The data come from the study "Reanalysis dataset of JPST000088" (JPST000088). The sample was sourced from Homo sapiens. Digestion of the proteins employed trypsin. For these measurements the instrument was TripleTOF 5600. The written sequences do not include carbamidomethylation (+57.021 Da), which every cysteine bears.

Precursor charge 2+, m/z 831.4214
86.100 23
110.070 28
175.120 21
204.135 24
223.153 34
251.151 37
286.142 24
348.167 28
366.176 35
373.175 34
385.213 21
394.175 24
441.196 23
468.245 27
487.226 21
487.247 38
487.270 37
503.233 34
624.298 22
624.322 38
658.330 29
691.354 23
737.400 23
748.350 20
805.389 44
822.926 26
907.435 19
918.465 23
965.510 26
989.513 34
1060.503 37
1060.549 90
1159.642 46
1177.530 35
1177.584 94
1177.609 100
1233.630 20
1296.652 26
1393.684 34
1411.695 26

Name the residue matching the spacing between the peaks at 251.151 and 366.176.
Observed 115.025, residue mass 115.027, matched to aspartate (D).

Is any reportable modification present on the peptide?
No modification to report.

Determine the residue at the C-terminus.
Arginine (R)

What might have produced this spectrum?
HLDHVAALFPGDVDR
How sure: 99%
Alternatives: none close

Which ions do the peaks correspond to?
m/z 175.12: y1
m/z 805.39: y7
m/z 918.47: y8
m/z 989.51: y9
m/z 1060.55: y10
m/z 1296.65: y12
m/z 1411.70: y13
m/z 251.15: b2
m/z 366.18: b3
m/z 503.23: b4
m/z 1393.68: y13-18
m/z 348.17: b3-18
m/z 223.15: a2
m/z 822.93: prec-17^2
m/z 110.07: imm H

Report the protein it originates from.
Glycogen phosphorylase, brain form (PYGB, P11216), residues 411 to 425.

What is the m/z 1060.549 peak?
Peak m/z 1060.549 -> y10: the last 10 residues (AALFPGDVDR), charge 1+.

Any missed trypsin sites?
Zero.

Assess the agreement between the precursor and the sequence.
Since the calculated m/z is 831.4234, the error works out to -2.3 ppm.